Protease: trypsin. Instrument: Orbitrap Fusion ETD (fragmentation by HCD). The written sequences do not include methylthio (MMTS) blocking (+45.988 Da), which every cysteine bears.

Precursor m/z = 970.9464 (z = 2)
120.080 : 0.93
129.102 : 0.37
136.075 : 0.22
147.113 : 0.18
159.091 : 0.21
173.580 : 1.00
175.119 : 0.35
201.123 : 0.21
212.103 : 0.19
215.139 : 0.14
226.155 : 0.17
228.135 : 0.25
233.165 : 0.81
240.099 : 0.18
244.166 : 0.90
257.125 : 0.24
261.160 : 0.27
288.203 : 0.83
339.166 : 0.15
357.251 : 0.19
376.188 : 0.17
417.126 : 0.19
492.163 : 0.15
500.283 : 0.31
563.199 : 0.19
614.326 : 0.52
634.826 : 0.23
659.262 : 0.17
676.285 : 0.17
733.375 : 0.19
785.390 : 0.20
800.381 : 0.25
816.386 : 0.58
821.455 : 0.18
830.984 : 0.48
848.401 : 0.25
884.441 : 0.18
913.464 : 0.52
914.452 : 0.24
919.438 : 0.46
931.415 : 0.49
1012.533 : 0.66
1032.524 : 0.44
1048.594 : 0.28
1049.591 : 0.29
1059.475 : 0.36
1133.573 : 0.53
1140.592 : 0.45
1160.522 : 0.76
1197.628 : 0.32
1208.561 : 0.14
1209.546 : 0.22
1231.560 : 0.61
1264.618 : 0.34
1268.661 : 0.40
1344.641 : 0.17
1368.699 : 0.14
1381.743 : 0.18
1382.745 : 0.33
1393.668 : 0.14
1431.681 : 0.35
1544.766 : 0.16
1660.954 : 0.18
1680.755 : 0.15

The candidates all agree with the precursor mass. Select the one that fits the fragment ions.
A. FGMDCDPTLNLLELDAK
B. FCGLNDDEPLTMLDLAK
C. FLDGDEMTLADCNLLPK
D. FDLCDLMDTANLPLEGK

Answer: C

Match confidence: firm, 99%
Peaks accounted for: [(147.11, "y1"), (244.17, "y2"), (357.25, "y3"), (733.38, "y6"), (848.40, "y7"), (919.44, "y8"), (1032.52, "y9"), (1133.57, "y10"), (1264.62, "y11"), (1393.67, "y12"), (1680.76, "y15"), (261.16, "b2"), (376.19, "b3"), (129.10, "y1-H2O"), (659.26, "b6-H2O"), (233.17, "a2"), (417.13, "int. DGDE"), (492.16, "int. DCNL"), (120.08, "imm. F")]
Another precursor seems to contribute: KPSETQELVQQVLSLATQDSDNPDLR, 3+, precursor 971.16. Ions: y1 175.12, b2 226.16, y2 288.20, y4 500.28, y5 614.33, b7 800.38, y7 816.39, b8 913.46, y8 931.42, b9 1012.53, y9 1059.48, b10 1140.59, y10 1160.52, y11 1231.56, y12 1344.64, y13 1431.68, y14 1544.77